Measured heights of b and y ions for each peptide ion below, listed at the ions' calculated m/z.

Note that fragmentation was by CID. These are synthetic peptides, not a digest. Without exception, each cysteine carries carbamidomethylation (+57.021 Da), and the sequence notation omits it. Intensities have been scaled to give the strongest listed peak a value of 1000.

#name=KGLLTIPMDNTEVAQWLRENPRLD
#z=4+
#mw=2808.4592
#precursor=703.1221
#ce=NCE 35
m/e,intensity,assignment
1092.529,50,y18^2
1083.587,170,b10
1034.056,20,b18^2
978.482,70,y16^2
969.544,260,b9
956.006,30,b17^2
920.969,80,y15^2
899.469,50,y7
894.462,20,y23^3
892.815,40,b23^3
863.947,130,y14^2
855.120,80,b22^3
854.517,90,b8
813.423,570,y13^2
806.424,40,b15^2
770.735,50,b20^3
766.383,50,y19^3
748.902,890,y12^2
743.368,30,y6
742.395,30,b14^2
728.688,270,y18^3
723.476,1000,b7
696.337,20,y17^3
663.849,80,y10^2
657.342,240,b12^2
652.657,30,y16^3
626.424,650,b6
614.326,70,y5
599.820,90,y9^2
592.821,280,b11^2
576.301,130,y14^3
542.297,60,b10^2
513.340,80,b5
506.780,80,y8^2
500.283,120,y4
499.604,20,y12^3
485.276,20,b9^2
450.238,120,y7^2
412.292,30,b4
400.216,10,y9^3
362.242,50,b7^2

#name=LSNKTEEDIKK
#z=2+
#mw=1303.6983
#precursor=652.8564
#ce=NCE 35
m/e,intensity,assignment
1158.600,446,b10
1104.589,77,y9
1030.505,692,b9
990.547,215,y8
917.421,908,b8
862.452,1000,y7
802.394,231,b7
761.404,277,y6
673.352,108,b6
632.361,215,y5
596.314,277,y10^2
579.804,123,b10^2
552.798,508,y9^2
544.309,215,b5
503.319,200,y4
495.777,92,y8^2
459.214,15,b8^2
443.261,169,b4
388.292,477,y3
315.166,46,b3
275.208,123,y2

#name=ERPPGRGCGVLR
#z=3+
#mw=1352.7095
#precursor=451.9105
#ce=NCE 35
m/e,intensity,assignment
661.345,60,y6
612.841,20,y11^2
604.324,50,y5
590.306,200,b11^2
537.278,20,b5
534.790,690,y10^2
533.764,110,b10^2
486.264,120,y9^2
484.230,20,b9^2
444.293,70,y4
437.737,60,y8^2
409.227,1000,y7^2
387.271,20,y3
383.204,20,b3
375.704,20,b7^2
347.193,40,b6^2
288.203,30,y2
286.151,170,b2
269.143,210,b5^2
175.119,70,y1

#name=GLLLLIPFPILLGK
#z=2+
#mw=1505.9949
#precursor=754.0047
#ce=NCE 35
m/e,intensity,assignment
1360.897,10,b13
1303.875,40,b12
1190.791,30,b11
1110.729,140,y10
1077.707,20,b10
997.644,260,y9
964.623,40,b9
884.560,1000,y8
867.570,20,b8
725.494,290,y13^2
668.952,100,y12^2
640.439,310,y6
623.449,750,b6
543.386,10,y5
510.365,300,b5
442.784,10,y8^2
430.302,20,y4
397.281,110,b4
317.218,40,y3
284.197,30,b3

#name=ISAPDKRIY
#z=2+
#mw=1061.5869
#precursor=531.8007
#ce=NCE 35
m/e,intensity,assignment
949.510,60,y8
862.478,130,y7
791.441,590,y6
768.436,20,b7
694.388,60,y5
579.361,410,y4
484.240,80,b5
475.259,710,y8^2
451.266,40,y3
441.264,130,b8^2
431.743,1000,y7^2
396.224,740,y6^2
384.722,80,b7^2
347.698,20,y5^2
295.165,10,y2
272.160,20,b3
201.123,40,b2
182.081,10,y1

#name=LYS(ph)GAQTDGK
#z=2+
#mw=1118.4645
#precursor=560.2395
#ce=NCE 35
m/e,intensity,assignment
1006.388,60,y9
973.366,20,b9
916.345,190,b8
843.324,1000,y8
801.318,40,b7
700.270,100,b6
676.326,480,y7
619.305,120,y6
572.212,40,b5
548.267,280,y5
503.698,300,y9^2
501.174,20,b4
444.153,410,b3
422.166,30,y8^2
420.209,280,y4
319.161,100,y3
277.155,430,b2
274.637,20,y5^2
204.134,230,y2